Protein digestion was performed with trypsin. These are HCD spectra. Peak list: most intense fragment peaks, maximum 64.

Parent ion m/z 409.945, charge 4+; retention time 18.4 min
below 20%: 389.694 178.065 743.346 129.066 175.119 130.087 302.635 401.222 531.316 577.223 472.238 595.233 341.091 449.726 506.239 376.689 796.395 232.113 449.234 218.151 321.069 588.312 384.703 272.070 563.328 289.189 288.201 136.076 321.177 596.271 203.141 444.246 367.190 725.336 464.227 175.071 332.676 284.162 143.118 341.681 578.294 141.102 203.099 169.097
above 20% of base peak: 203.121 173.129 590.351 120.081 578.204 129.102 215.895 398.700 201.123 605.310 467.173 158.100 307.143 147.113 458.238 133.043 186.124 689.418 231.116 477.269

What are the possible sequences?
SLKDHTNFVQC(cam)C(cam)K (confidence 99%)

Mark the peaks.
120.08 F immonium | 129.10 y1-H2O | 130.09 y1-NH3 | 133.04 C(cam) immonium | 147.11 y1 | 173.13 a2 | 201.12 b2 | 307.14 y2 | 332.68 b6-H2O^2+ | 341.68 b6^2+ | 389.69 b7-H2O^2+ | 398.70 b7^2+ | 444.25 b4 | 467.17 y3 | 472.24 b8^2+ | 577.22 y4-H2O | 578.20 y4-NH3 | 595.23 y4 | 796.40 b7
Further peaks fit a co-eluting peptide: MVLSTAAK, 2+, precursor 410.73. Ions: 218.15 y2 | 231.12 b2 | 289.19 y3 | 477.27 y5 | 590.35 y6 | 689.42 y7